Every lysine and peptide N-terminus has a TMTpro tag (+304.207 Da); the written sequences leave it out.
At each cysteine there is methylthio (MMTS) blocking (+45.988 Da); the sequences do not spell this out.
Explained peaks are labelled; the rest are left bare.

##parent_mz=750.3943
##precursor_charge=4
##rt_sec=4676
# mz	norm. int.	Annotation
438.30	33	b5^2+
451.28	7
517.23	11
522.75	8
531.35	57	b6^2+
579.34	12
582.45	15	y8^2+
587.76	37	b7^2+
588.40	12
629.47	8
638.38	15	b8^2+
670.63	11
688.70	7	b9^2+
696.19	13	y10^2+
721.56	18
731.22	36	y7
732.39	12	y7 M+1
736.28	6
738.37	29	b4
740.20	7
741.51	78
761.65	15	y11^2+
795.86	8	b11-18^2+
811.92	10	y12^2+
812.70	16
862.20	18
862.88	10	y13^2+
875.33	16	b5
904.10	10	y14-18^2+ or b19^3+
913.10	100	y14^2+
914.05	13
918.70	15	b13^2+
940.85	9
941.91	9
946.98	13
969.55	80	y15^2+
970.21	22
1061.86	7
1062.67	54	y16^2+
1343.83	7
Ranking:
1. VCANHWITTTMNLKPLSGSDR	99%
Modifications: only the fixed ones | Elemental formula: C117[13C]14H214N32[15N]4O37S3 | Monoisotopic mass: 2997.5484 Da | Precursor error: -0.1 ppm | Intensity explained: 66% | Backbone bonds with an ion: 10 of 20 | Observed mass: 2997.548 Da

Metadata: The sample comes from Homo sapiens. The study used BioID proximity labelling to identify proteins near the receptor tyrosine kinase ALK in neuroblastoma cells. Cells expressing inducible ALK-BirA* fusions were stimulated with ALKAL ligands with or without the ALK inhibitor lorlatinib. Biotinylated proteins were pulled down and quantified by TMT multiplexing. Peptides were generated by digestion with trypsin. The measurements used Orbitrap Fusion Lumos as the mass spectrometer and CID for fragmentation. Fragment m/z values are accurate only to about 0.5.